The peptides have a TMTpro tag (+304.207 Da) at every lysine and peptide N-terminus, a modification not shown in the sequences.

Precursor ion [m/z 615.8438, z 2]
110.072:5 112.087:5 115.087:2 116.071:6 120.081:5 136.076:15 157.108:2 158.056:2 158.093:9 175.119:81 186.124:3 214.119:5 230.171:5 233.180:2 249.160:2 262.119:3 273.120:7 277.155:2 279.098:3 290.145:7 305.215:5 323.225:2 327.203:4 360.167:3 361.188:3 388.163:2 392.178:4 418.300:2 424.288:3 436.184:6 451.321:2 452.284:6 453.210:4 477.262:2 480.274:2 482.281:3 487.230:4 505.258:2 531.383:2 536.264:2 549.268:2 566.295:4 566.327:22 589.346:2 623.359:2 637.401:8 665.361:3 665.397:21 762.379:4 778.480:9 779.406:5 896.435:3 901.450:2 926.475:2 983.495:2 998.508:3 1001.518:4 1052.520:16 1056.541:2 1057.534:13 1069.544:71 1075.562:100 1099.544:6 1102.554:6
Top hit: FNVLYDR - near certain, 99%
Mods: only the fixed ones | Mass error: +0.1 ppm | Explained intensity: 46% | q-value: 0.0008 | Source protein: COP9 signalosome complex subunit 6 (COPS6, Q7L5N1) | Residues: 309-315 | Species: Homo sapiens | Neutral mass: 1229.673 Da | Stretches of unproven order: none
Fragment annotation: [(175.119, "y1"), (290.145, "y2"), (453.210, "y3"), (566.295, "y4"), (665.361, "y5"), (779.406, "y6"), (452.284, "b1"), (566.327, "b2"), (665.397, "b3"), (778.480, "b4"), (157.108, "y1-H2O"), (158.093, "y1-NH3"), (273.120, "y2-NH3"), (436.184, "y3-NH3"), (549.268, "y4-NH3"), (762.379, "y6-NH3"), (424.288, "a1"), (637.401, "a3"), (186.124, "int. NV-CO"), (214.119, "int. NV"), (249.160, "int. LY-CO"), (277.155, "int. LY"), (279.098, "int. YD"), (327.203, "int. NVL"), (112.087, "Imm-R-NH3"), (120.081, "Imm-F"), (136.076, "Imm-Y"), (305.215, "intact tag")]

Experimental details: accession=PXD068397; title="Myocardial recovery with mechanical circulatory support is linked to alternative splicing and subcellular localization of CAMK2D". The sample was obtained from Homo sapiens. Digestion protease: trypsin. Spectra were acquired on Q Exactive HF-X. Charge deconvolution was applied to those fragments whose charge was readable.